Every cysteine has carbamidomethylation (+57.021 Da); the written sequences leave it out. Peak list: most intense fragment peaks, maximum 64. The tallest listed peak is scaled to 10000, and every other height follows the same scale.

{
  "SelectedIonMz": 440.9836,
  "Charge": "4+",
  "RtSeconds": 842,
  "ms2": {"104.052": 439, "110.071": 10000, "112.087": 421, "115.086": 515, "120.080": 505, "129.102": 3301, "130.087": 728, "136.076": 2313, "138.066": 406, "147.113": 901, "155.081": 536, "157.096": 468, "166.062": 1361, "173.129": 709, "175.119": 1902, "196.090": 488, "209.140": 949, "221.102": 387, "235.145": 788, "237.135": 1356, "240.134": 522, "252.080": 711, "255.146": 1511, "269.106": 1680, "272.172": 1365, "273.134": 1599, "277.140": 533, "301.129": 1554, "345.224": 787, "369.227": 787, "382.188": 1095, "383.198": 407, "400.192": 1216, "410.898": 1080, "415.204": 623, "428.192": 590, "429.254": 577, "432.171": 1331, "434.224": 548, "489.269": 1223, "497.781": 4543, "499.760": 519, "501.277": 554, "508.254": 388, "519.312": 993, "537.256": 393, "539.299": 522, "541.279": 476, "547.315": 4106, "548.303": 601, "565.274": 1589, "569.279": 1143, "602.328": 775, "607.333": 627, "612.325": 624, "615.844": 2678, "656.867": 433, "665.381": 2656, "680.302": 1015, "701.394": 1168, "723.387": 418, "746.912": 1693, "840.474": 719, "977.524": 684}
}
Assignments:
175.119 → y1 +R
272.172 → y2 +P
501.277 → y4 +TQ
602.328 → y5 +T
701.394 → y6 +V
429.254 → y7++ +R
497.781 → y8++ +H
547.315 → y9++ +V
615.844 → y10++ +H
410.898 → y10+++
665.381 → y11++ +V
746.912 → y12++ +Y
269.106 → b2 +MH
432.171 → b3 +Y
255.146 → y2-NH3
840.474 → y7-NH3
977.524 → y8-NH3
489.269 → y8-NH3++
607.333 → y10-NH3++
656.867 → y11-NH3++
209.140 → internal VH-CO
237.135 → internal VH
273.134 → internal HY-CO
301.129 → internal HY
537.256 → internal HYVH
104.052 → Imm-M
110.071 → Imm-H
112.087 → Imm-R-NH3
136.076 → Imm-Y
Top candidate: MHYVHVHRVTTQPR
Assignment confidence: 0.99
Mods: none
Elemental formula: C77H121N27O19S
Calculated monoisotopic mass: 1759.9053 Da
Precursor mass error: +0.0 ppm
Neutral mass: 1759.905 Da
Residues the ladder does not order: M1-H2, T11-Q12

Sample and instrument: Recorded for this sample: run type: standard. Peptide fragmentation: HCD. The sample consists of synthetic peptides.